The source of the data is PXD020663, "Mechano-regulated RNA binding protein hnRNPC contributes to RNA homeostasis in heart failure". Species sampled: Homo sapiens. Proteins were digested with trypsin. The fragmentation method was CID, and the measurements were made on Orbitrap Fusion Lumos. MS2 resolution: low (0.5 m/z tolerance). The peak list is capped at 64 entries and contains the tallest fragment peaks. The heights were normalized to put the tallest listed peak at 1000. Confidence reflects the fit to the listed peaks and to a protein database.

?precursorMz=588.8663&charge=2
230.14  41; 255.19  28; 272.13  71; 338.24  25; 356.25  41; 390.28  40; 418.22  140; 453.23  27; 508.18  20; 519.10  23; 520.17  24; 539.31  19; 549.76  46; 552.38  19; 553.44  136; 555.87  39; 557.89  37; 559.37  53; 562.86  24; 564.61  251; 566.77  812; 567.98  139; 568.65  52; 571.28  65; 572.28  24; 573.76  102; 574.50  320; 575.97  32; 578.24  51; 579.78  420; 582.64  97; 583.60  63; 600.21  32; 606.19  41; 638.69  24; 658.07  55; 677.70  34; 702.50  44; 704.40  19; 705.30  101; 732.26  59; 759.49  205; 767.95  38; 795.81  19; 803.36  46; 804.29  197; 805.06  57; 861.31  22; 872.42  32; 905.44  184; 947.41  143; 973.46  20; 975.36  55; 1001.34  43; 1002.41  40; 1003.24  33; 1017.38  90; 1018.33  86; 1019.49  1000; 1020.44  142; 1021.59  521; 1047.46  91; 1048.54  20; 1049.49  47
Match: (tmtpro)-LTSVVTPR - 99%
PTMs: a TMTpro tag on the N-terminus; Molecular formula: C46[13C]7H94N12[15N]2O15; Precursor mass error: -1.5 ppm; Cleavages seen: 5 of 7; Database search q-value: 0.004; Organism: Homo sapiens; Observed mass: 1175.718 Da
Identified fragments: [(272.13, "y2"), (390.28, "a1"), (418.22, "b1"), (571.28, "y5"), (572.28, "y5 M+1"), (578.24, "a3"), (579.78, "precursor-18(2+)"), (606.19, "b3"), (705.30, "b4"), (759.49, "y7"), (804.29, "b5"), (905.44, "b6")]